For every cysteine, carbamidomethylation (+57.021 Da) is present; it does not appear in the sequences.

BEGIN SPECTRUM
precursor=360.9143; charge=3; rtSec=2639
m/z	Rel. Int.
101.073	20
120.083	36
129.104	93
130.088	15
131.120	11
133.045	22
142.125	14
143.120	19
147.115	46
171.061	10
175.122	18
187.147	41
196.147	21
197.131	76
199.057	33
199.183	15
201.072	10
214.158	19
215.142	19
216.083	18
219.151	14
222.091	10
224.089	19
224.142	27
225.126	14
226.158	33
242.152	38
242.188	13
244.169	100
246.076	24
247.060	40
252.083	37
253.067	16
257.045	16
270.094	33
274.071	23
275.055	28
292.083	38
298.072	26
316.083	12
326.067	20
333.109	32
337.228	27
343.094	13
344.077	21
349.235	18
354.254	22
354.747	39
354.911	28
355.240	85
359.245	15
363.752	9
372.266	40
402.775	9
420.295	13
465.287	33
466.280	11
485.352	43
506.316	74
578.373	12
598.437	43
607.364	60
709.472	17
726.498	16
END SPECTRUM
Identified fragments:
| m/z | ion |
|---|---|
| 147.115 | y1 +K |
| 244.169 | y2 +P |
| 372.266 | y3 +K |
| 485.352 | y4 +L |
| 598.437 | y5 +L |
| 726.498 | y6 +Q |
| 363.752 | y6^2 |
| 420.295 | y7^2 +I |
| 242.152 | b2 +QL |
| 355.240 | b3 +I |
| 709.472 | b6 +QLL |
| 129.104 | y1-18 |
| 130.088 | y1-17 |
| 226.158 | y2-18 |
| 354.254 | y3-18 |
| 224.142 | b2-18 |
| 225.126 | b2-17 |
| 337.228 | b3-18 |
| 465.287 | b4-18 |
| 578.373 | b5-18 |
| 101.073 | a1 |
| 214.158 | a2 |
| 354.911 | prec-18^3 |
Suggested sequence: QLIQLLKPK
Confidence in the match: confident
PTMs: none | Chemical formula: C51H93N13O12 | Error: +13.3 ppm | Explained intensity: 44% | Bond coverage: 7 of 8 | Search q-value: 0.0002 | Taxon: Carnobacterium divergens | Measured neutral mass: 1079.721 Da

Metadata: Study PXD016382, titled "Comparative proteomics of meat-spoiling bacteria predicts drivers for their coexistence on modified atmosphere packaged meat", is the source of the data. Sample conditions: material: bacterial cells; medium: meat simulation medium; time: exponential growth phase. Peptides were generated by digestion with trypsin. How were the spectra acquired? On Q Exactive HF-X, using HCD.